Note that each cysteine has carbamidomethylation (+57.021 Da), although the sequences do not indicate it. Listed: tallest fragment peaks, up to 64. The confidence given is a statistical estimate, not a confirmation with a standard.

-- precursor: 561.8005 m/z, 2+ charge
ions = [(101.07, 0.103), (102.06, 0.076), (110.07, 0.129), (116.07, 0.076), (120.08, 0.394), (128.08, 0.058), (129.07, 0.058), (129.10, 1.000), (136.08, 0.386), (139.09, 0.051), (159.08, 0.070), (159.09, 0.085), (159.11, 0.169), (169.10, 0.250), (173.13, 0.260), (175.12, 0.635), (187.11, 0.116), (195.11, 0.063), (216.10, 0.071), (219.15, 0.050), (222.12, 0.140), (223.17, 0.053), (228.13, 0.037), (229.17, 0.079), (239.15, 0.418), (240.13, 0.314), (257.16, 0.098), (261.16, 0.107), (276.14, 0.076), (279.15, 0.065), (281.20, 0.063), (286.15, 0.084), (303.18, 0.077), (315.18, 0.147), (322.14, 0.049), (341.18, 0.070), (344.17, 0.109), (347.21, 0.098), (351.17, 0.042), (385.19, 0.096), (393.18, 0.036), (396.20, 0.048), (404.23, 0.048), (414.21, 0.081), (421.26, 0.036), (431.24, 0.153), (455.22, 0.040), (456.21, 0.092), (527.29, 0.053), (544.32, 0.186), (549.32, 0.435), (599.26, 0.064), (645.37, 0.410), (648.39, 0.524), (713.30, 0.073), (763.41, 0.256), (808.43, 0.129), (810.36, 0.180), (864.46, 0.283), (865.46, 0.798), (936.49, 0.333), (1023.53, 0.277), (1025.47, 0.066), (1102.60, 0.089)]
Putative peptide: VSAGYTIQQR (high)
PTMs: none | Formula: C48H79N15O16 | Error: +3.1 ppm | Backbone bonds with an ion: 9 of 9 | From protein: Ig-like domain-containing protein (HMPREF9195_00071, A0AA87TFY7) | Location: 581-590 | Neutral mass: 1121.586 Da | Order not shown by the fragments: none
What each peak is:
101.07,immonium Q
129.07,int(AG)
136.08,immonium Y
159.08,int(SA)
159.11,a2
169.10,b2-H2O
175.12,y1
187.11,b2
216.10,int(SAG)
240.13,b3-H2O
286.15,y2-NH3
303.18,y2
322.14,int(GYT)
393.18,int(AGYT)
414.21,y3-NH3
431.24,y3
544.32,y4
645.37,y5
808.43,y6
865.46,y7
936.49,y8
1023.53,y9
Likely interfering peptide: QKTDVGAFVR, charge 2, m/z 560.81; its peaks: b2 257.16, y3 421.26, y5 549.32, y6 648.39, y7 763.41, y8 864.46

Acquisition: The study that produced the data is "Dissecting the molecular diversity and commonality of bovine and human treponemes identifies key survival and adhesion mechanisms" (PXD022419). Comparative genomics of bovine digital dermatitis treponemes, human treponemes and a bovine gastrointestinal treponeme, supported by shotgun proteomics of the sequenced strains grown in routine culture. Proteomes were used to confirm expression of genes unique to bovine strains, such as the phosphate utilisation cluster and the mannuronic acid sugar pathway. Experimental condition: material: cell pellet. enzyme=trypsin. The instrument was Q Exactive.